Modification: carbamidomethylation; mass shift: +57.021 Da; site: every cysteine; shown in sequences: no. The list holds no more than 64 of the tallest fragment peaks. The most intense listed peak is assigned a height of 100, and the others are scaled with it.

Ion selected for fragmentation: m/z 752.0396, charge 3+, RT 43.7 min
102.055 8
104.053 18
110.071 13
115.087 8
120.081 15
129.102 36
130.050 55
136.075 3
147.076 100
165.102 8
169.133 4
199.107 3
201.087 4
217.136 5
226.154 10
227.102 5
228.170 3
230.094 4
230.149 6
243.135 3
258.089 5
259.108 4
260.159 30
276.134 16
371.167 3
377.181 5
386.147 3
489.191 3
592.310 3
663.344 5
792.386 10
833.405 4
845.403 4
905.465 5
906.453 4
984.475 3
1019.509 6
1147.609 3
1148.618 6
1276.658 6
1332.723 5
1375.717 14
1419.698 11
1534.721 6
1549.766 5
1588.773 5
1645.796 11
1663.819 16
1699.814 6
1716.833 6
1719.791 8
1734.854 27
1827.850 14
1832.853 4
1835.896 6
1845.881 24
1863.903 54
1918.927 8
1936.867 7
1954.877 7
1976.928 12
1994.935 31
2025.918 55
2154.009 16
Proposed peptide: FQTKSAELNKEVSSNAEMIQ, probability 99%
PTMs: none
Chemical formula: C95H156N26O35S
Monoisotopic mass: 2253.0947 Da
From protein: Keratin, type I cytoskeletal 13 (Krt13, P08730)
Residues: 288-307
Neutral mass: 2253.097 Da
Assignments: y1 (147.076); y2 (260.159); b2 (276.134); b3 (377.181); b5 (592.310); b6 (663.344); b7 (792.386); b8 (905.465); b9 (1019.509); b10 (1147.609); b11 (1276.658); b12 (1375.717); b14 (1549.766); b15 (1663.819); b16 (1734.854); b17 (1863.903); b18 (1994.935); y1-NH3 (130.050); y2-NH3 (243.135); b2-NH3 (259.108); b15-H2O (1645.796); b16-H2O (1716.833); b17-H2O (1845.881); b18-H2O (1976.928); a17 (1835.896); internal AE (201.087); internal TK (230.149); imm E (102.055); imm M (104.053); imm F (120.081)

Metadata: Sample: Mus musculus. Protease treatment was omitted before the peptides were measured. Which instrument? Q Exactive.